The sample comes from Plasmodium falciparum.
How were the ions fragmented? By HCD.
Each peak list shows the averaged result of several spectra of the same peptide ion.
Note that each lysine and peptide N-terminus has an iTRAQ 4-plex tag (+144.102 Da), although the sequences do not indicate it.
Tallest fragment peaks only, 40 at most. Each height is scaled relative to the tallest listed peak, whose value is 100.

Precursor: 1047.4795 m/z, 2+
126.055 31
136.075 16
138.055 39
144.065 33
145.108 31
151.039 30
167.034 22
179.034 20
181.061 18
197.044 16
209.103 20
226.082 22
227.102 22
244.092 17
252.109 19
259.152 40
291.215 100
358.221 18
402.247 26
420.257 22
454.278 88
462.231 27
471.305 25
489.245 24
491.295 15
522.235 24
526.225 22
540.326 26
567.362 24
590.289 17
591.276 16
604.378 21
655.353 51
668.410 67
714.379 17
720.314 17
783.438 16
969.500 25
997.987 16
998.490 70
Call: NVIS[+79.9663]DEQDGEDTLYK 99%
Elemental formula: C80[13C]6H137N20[15N]2O36P | Calculated monoisotopic mass: 2092.9445 Da | Explained intensity: 54% | Cleavages seen: 9 of 14 | Protein match: Uncharacterized protein PFD1115c (PFD1115c, Q8IFN0) | Species: Plasmodium falciparum | Residues the ladder does not order: S4-D8, G9-E10
Annotated peaks:
126.055 31 ?
136.075 16 Y immonium
138.055 39 ?
144.065 33 ?
145.108 31 tag ion
151.039 30 ?
167.034 22 ?
179.034 20 ?
181.061 18 ?
197.044 16 ?
209.103 20 ?
226.082 22 ?
227.102 22 ?
244.092 17 int QD
252.109 19 ?
259.152 40 b1
291.215 100 y1
358.221 18 b2
402.247 26 ?
420.257 22 ?
454.278 88 y2
462.231 27 ?
471.305 25 b3
489.245 24 ?
491.295 15 ?
522.235 24 ?
526.225 22 ?
540.326 26 b4-H3PO4
567.362 24 y3
590.289 17 ?
591.276 16 ?
604.378 21 ?
655.353 51 b5-H3PO4
668.410 67 y4
714.379 17 ?
720.314 17 y11-NH3^2+
783.438 16 y5
969.500 25 y7
997.987 16 ?
998.490 70 p-H3PO4^2+